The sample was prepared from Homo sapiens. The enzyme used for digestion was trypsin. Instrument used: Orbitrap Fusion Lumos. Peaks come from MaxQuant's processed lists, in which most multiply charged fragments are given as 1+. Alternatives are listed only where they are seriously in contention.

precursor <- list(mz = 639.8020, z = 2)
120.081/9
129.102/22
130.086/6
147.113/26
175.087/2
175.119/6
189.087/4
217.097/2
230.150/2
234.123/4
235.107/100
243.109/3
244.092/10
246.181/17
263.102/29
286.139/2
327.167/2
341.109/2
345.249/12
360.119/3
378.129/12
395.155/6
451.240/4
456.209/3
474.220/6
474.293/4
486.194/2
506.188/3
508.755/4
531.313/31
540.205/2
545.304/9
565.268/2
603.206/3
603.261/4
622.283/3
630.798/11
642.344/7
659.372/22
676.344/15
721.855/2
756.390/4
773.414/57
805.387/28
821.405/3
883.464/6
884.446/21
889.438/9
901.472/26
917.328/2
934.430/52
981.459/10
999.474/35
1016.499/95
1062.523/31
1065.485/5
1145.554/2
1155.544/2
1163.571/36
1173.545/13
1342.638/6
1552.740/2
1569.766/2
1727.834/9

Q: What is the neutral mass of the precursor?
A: Take the m/z, subtract 1.00728, multiply what remains by 2, and you get 1277.589 Da.

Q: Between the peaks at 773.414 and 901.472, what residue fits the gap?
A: Observed difference: 128.058. Matching residue: glutamine (Q). Residue mass: 128.059.

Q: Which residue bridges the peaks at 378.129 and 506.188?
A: The difference is 128.059, which corresponds to glutamine (Q), residue mass 128.059.

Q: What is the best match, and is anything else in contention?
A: DFDQNQGEVVK (firm)

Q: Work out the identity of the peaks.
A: 147.113 y1, 246.181 y2, 345.249 y3, 474.293 y4, 531.313 y5, 659.372 y6, 773.414 y7, 901.472 y8, 451.240 y8²⁺, 1016.499 y9, 508.755 y9²⁺, 1163.571 y10, 263.102 b2, 378.129 b3, 506.188 b4, 129.102 y1-H2O, 130.086 y1-NH3, 642.344 y6-NH3, 756.390 y7-NH3, 883.464 y8-H2O, 884.446 y8-NH3, 999.474 y9-NH3, 1145.554 y10-H2O, 360.119 b3-H2O, 603.206 b5-NH3, 917.328 b8-NH3, 235.107 a2, 630.798 parent-H2O²⁺, 243.109 internal QN, 244.092 internal DQ, 286.139 internal GEV, 486.194 internal DQNQ, 120.081 immonium F